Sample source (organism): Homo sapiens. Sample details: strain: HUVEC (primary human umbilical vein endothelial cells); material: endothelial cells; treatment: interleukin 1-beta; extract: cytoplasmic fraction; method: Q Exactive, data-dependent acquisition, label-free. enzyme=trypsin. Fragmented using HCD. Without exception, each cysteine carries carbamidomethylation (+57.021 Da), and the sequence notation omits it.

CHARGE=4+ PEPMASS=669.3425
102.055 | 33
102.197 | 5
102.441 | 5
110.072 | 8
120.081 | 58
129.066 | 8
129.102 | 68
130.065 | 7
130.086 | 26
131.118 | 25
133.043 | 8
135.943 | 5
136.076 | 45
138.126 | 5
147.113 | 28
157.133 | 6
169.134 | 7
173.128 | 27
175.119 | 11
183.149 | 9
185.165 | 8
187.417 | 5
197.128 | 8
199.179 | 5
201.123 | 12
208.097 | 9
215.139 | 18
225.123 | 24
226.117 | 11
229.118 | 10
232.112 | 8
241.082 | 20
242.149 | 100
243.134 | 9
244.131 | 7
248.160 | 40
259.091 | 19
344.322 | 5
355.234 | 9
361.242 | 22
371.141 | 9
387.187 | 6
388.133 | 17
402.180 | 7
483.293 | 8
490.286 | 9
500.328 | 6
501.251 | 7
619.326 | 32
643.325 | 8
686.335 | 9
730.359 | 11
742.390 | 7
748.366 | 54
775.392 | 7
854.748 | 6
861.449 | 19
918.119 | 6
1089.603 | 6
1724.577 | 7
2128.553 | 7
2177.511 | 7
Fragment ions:
imm E: 102.055
y1-H2O: 129.102
y1-NH3: 130.086
imm C(cam): 133.043
y1: 147.113
b2-NH3: 225.123
b2: 242.149
y2: 248.160
b3: 355.234
y3: 361.242
int. GTDL: 387.187
int. EEE: 388.133
int. IQC: 402.180
b4: 483.293
y4: 490.286
int. IQCV: 501.251
y5: 619.326
b5: 643.325
y6-H2O: 730.359
b6: 742.390
y6: 748.366
y7: 861.449
First choice: LQIQCVVEDDKVGTDLLEEEITK
Match probability: 0.99
Mods: only the fixed ones; Formula: C114H192N28O43S; Backbone bonds with an ion: 12 of 22; Taxon: Homo sapiens; Precursor neutral mass: 2673.341 Da